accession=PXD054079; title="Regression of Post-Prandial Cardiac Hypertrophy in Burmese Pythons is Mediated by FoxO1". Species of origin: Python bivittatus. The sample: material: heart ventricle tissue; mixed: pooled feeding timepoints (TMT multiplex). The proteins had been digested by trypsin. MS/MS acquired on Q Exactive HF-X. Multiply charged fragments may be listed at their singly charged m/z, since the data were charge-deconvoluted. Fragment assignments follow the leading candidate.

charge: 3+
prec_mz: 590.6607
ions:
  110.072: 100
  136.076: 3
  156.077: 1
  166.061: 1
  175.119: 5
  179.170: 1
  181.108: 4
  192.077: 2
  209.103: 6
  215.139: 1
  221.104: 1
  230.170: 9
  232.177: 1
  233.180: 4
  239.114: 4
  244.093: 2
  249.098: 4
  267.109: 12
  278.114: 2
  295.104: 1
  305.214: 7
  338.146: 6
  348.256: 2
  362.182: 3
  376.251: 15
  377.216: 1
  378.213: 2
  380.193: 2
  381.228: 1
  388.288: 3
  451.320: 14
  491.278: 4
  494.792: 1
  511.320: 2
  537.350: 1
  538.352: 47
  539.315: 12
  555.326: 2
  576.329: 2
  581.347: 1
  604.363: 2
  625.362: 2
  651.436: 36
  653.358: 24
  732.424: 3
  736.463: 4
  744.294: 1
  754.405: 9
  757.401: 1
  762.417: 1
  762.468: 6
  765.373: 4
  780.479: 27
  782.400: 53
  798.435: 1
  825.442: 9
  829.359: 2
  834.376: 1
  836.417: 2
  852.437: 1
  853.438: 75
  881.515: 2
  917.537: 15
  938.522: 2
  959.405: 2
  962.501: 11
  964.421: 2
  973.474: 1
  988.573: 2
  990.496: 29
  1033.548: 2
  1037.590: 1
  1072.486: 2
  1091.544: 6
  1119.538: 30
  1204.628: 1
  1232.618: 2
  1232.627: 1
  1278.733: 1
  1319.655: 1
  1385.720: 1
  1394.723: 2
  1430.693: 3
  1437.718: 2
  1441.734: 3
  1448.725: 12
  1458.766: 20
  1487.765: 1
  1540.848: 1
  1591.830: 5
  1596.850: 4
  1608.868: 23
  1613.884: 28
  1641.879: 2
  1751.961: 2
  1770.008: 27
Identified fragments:
- y1 +K[TMTpro], 451.32
- y2 +S, 538.35
- y3 +I, 651.44
- y4 +E, 780.48
- y5 +H, 917.54
- y6 +A, 988.57
- y6(2+), 494.79
- y9 +YNE, 1394.72
- b1 +[TMTpro]-A, 376.25
- b2 +Y, 539.32
- b3 +N, 653.36
- b4 +E, 782.40
- b5 +A, 853.44
- b6 +H, 990.50
- b7 +E, 1119.54
- b8 +I, 1232.63
- b9 +S, 1319.66
- y4-18, 762.47
- b4-17, 765.37
- b5-17, 836.42
- b6-17, 973.47
- a1, 348.26
- a2, 511.32
- a3, 625.36
- a4, 754.41
- a5, 825.44
- a6, 962.50
- a7, 1091.54
- a8, 1204.63
- int(AH-28), 181.11
- int(AH), 209.10
- int(HE-28), 239.11
- int(NE), 244.09
- int(HE-18), 249.10
- int(HE), 267.11
- int(YN), 278.11
- int(EAH), 338.15
- int(HEI-18), 362.18
- int(HEI), 380.19
- imm(H), 110.07
- imm(Y), 136.08
- intact tag, 305.21
Candidate: [TMTpro]-AYNEAHEISK[TMTpro] (0.99)
PTMs: a TMTpro tag on the N-terminus and a TMTpro tag on K10; Formula: C66[13C]14H126N16[15N]4O24; Monoisotopic mass: 1768.9605 Da; Share of listed intensity explained: 73%; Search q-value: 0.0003; Measured neutral mass: 1768.960 Da; Residues the ladder does not order: none